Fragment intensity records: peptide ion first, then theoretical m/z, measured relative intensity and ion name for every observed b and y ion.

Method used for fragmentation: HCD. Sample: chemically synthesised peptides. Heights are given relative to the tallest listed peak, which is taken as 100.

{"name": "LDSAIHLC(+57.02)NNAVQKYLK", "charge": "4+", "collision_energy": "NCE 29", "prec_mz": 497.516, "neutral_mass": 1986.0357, "mass": [147.113,229.118,260.197,389.745,413.217,423.260,425.263,482.285,496.598,512.748,534.292,539.306,551.355,557.971,569.769,586.982,605.288,619.322,625.324,637.330,675.864,679.414,744.393,778.482,800.935,836.454,849.519,864.430,1237.636], "intensity": [31.0,32.0,7.0,7.0,7.0,9.0,6.0,5.0,13.0,3.0,10.0,3.0,7.0,8.0,6.0,71.0,7.0,30.0,100.0,6.0,21.0,30.0,47.0,27.0,12.0,6.0,9.0,3.0,2.0], "annotation": ["y1","b2","y2","y6^2","y10^3","y3","y7^2","y8^2","y12^3","b9^2","y13^3","y9^2","y4","y14^3","b10^2","y15^3","b11^2","y10^2","y16^3","b6","y11^2","y5","y12^2","y6","y13^2","y14^2","y7","b15^2","y10"]}

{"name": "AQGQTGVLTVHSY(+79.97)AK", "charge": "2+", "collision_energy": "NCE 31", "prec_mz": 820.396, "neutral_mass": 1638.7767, "mass": [147.113,200.103,257.124,385.183,461.180,548.212,685.271,720.848,784.339,885.387,998.471,1154.561,1255.608,1440.688], "intensity": [9.0,66.0,36.0,13.0,10.0,59.0,91.0,19.0,50.0,80.0,100.0,54.0,62.0,20.0], "annotation": ["y1","b2","b3","b4","y3","y4","y5","y13^2","y6","y7","y8","y10","y11","y13"]}

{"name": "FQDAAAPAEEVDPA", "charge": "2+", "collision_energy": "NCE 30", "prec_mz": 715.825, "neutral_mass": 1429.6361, "mass": [187.108,276.134,302.135,391.161,462.198,533.235,604.273,701.325,772.362,827.378,898.415,901.405,1030.448], "intensity": [100.0,4.0,22.0,5.0,5.0,9.0,13.0,1.0,1.0,16.0,2.0,2.0,2.0], "annotation": ["y2","b2","y3","b3","b4","b5","b6","b7","b8","y8","y9","b9","b10"]}

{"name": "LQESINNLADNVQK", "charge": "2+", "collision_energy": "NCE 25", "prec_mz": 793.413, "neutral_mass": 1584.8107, "mass": [147.113,242.150,275.171,371.193,374.240,458.225,488.283,571.309,603.310,672.841,674.347,685.352,736.871,787.431,799.394,901.474,912.479,983.516,1015.517,1098.543,1128.601,1212.585,1215.633,1311.654,1344.675,1439.713], "intensity": [11.5,78.2,17.9,32.1,9.0,14.1,20.5,9.0,29.5,9.0,55.1,6.4,12.8,23.1,6.4,29.5,10.3,2.6,87.2,2.6,26.9,2.6,56.4,7.7,100.0,2.6], "annotation": ["y1","b2","y2","b3","y3","b4","y4","b5","y5","y12^2","y6","b6","y13^2","y7","b7","y8","b8","b9","y9","b10","y10","b11","y11","b12","y12","b13"]}

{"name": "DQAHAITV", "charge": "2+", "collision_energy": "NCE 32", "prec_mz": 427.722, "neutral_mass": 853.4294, "mass": [110.071,118.086,219.134,244.093,262.117,315.130,369.182,452.189,523.226,540.314,636.310,737.358], "intensity": [19.0,62.0,46.0,13.0,2.0,5.0,1.0,46.0,100.0,4.0,38.0,8.0], "annotation": ["imm(H)","y1","y2","b2","b5^2","b3","b7^2","b4","b5","y5","b6","b7"]}

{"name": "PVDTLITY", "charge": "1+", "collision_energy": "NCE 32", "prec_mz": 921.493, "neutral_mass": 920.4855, "mass": [197.128,283.129,312.155,413.203,526.287,639.371,740.419], "intensity": [16.0,5.0,100.0,77.0,68.0,15.0,4.0], "annotation": ["b2","y2","b3","b4","b5","b6","b7"]}